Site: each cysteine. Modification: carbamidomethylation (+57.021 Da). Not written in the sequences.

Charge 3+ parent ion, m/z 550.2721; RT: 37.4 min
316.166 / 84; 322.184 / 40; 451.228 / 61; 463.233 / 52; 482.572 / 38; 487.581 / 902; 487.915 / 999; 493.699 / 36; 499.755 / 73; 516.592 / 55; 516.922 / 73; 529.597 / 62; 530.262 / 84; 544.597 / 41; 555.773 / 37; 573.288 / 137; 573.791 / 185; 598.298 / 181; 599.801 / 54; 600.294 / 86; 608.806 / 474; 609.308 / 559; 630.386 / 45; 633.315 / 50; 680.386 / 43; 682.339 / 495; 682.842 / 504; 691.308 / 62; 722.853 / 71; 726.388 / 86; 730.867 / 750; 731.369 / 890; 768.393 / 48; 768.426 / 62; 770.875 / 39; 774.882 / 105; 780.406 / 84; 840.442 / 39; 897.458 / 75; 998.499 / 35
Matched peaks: int. PFA (316.166), y(2) (322.184), y(3) (451.228), int. PFAF (463.233), y(12)(3+) (487.581), y(12)(3+) isotope (487.915), y(8)(2+) (499.755), y(13)(3+) (516.592), y(13)(3+) isotope (516.922), parent-NH3(3+) (544.597), y(9)(2+) (573.288), y(9)(2+) isotope (573.791), y(4) (598.298), b(11)(2+) (599.801), y(10)-NH3(2+) (600.294), y(10)(2+) (608.806), y(10)(2+) isotope (609.308), y(11)(2+) (682.339), y(11)(2+) isotope (682.842), y(5) (726.388), y(12)(2+) (730.867), y(12)(2+) isotope (731.369), y(6) (840.442), y(7) (897.458), y(8) (998.499)
Sequence: TSPFAFTGNKFEFR [high]
Formula: C78H109N19O21
Intensity explained: 89%
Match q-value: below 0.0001
Order not fixed by the main ion series: F13-R14

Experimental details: Biological source: Flavobacterium sp. F52. The proteins were cleaved with trypsin. What were the spectra measured on? Orbitrap Fusion.